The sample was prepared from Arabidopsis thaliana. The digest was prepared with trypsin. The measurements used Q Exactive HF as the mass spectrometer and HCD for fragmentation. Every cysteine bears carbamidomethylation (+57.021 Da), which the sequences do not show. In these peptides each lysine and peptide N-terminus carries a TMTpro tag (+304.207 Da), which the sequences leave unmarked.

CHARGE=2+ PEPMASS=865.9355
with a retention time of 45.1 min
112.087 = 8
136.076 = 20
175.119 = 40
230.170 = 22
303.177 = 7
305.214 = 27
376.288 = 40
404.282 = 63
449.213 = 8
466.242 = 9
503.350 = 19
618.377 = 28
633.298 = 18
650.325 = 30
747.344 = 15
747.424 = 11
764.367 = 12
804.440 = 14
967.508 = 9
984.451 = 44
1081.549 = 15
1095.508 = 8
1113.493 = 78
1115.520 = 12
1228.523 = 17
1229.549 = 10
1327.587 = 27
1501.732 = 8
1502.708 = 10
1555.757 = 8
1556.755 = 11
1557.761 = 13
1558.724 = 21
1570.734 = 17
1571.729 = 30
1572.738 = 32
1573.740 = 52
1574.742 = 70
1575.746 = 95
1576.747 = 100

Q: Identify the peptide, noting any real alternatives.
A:
1) VVDEGYNPSYGAR: very high

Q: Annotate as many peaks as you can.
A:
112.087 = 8 [imm. R-NH3]
136.076 = 20 [imm. Y]
175.119 = 40 [y1]
230.170 = 22 [?]
303.177 = 7 [y3]
305.214 = 27 [whole tag]
376.288 = 40 [a1]
404.282 = 63 [b1]
449.213 = 8 [y4-NH3]
466.242 = 9 [y4]
503.350 = 19 [b2]
618.377 = 28 [b3]
633.298 = 18 [y6-NH3]
650.325 = 30 [y6]
747.344 = 15 [y7-NH3]
747.424 = 11 [b4]
764.367 = 12 [y7]
804.440 = 14 [b5]
967.508 = 9 [b6]
984.451 = 44 [y9]
1081.549 = 15 [b7]
1095.508 = 8 [?]
1113.493 = 78 [y10]
1115.520 = 12 [?]
1228.523 = 17 [y11]
1229.549 = 10 [?]
1327.587 = 27 [y12]
1501.732 = 8 [?]
1502.708 = 10 [?]
1555.757 = 8 [?]
1556.755 = 11 [b12]
1557.761 = 13 [b12 isotope]
1558.724 = 21 [?]
1570.734 = 17 [?]
1571.729 = 30 [?]
1572.738 = 32 [?]
1573.740 = 52 [?]
1574.742 = 70 [?]
1575.746 = 95 [?]
1576.747 = 100 [?]